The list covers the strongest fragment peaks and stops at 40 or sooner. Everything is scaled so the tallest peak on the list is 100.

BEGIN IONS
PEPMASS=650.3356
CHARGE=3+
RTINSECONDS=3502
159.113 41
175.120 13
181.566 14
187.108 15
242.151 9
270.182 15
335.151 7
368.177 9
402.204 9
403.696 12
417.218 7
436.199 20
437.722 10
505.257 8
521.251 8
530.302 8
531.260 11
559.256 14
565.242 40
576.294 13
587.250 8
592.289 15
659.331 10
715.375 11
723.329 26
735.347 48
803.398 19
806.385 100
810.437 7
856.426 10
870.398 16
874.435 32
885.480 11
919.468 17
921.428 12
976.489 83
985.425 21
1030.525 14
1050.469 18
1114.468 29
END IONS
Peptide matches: {"VK[Acetyl]M[Oxidation]LTGDAVGIAK[Acetyl]ETC[Carbamidomethyl]R": 0.80}
Observed mass: 1947.985 Da
What each peak is: y(6) at 806.385, y(8) at 976.489, y(5) at 735.347, y(4) at 565.242, b(8) at 874.435, y(3) at 436.199, b(7) at 803.398, y(7) at 919.468, b(2) at 270.182, b(10) at 1030.525, y(1) at 175.120, y(6)++ at 403.696, b(8)++ at 437.722, b(8)-H2O at 856.426, internal-AK[Acetyl] at 242.151, b(7)++ at 402.204, y(5)++ at 368.177, b(4) at 530.302, y(2) at 335.151, b(8)-CH4SO at 810.437, b(3) at 417.218

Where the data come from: The sample comes from Saccharomyces cerevisiae. Experimental condition: material: cells; medium: medium lacking leucine and uracil. The protein sample was treated with trypsin for digestion. Which instrument and fragmentation? Orbitrap Eclipse and HCD.